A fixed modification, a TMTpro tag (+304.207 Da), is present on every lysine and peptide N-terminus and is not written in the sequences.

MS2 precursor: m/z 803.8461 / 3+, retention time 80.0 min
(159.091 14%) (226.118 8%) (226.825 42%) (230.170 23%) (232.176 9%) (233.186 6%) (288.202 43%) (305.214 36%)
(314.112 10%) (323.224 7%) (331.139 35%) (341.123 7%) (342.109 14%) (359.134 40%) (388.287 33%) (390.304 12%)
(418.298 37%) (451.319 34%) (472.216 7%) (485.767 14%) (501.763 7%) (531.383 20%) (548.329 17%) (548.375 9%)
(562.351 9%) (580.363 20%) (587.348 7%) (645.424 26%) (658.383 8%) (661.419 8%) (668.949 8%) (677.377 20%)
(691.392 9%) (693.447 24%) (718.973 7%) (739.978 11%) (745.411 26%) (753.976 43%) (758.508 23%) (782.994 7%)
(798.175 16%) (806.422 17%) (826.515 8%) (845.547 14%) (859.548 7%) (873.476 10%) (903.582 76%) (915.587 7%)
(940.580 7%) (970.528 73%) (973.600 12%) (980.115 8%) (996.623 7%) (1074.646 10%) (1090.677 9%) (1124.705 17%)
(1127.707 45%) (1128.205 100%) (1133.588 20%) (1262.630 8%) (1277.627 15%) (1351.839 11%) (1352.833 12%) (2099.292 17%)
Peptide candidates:
1) LLNISQTKPILEK, confident
PTMs: only the fixed ones
Chemical formula: C92[13C]21H196N20[15N]6O29
Explained intensity: 36%
Bonds covered: 11 of 12
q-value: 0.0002
Precursor neutral mass: 2408.516 Da
Stretches of unproven order: P9-I10
Annotation:
(159.091 14%)[?] (226.118 8%)[?] (226.825 42%)[?] (230.170 23%)[?] (232.176 9%)[?] (233.186 6%)[?] (288.202 43%)[?] (305.214 36%)[intact tag]
(314.112 10%)[?] (323.224 7%)[?] (331.139 35%)[?] (341.123 7%)[?] (342.109 14%)[?] (359.134 40%)[?] (388.287 33%)[?] (390.304 12%)[a1]
(418.298 37%)[b1] (451.319 34%)[y1] (472.216 7%)[?] (485.767 14%)[?] (501.763 7%)[?] (531.383 20%)[b2] (548.329 17%)[?] (548.375 9%)[?]
(562.351 9%)[y2-H2O] (580.363 20%)[y2] (587.348 7%)[?] (645.424 26%)[b3] (658.383 8%)[?] (661.419 8%)[?] (668.949 8%)[?] (677.377 20%)[?]
(691.392 9%)[?] (693.447 24%)[y3] (718.973 7%)[y7(2+)] (739.978 11%)[?] (745.411 26%)[?] (753.976 43%)[b8(2+)] (758.508 23%)[b4] (782.994 7%)[y8(2+)]
(798.175 16%)[precursor-NH3(3+)] (806.422 17%)[?] (826.515 8%)[y9(2+)] (845.547 14%)[b5] (859.548 7%)[?] (873.476 10%)[?] (903.582 76%)[y5] (915.587 7%)[b11(2+)]
(940.580 7%)[?] (970.528 73%)[?] (973.600 12%)[b6] (980.115 8%)[b12(2+)] (996.623 7%)[y12(2+)] (1074.646 10%)[b7] (1090.677 9%)[?] (1124.705 17%)[?]
(1127.707 45%)[?] (1128.205 100%)[?] (1133.588 20%)[?] (1262.630 8%)[?] (1277.627 15%)[?] (1351.839 11%)[?] (1352.833 12%)[?] (2099.292 17%)[?]

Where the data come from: The protein sample was treated with trypsin for digestion. Measurements were performed with Orbitrap Fusion Lumos as the instrument.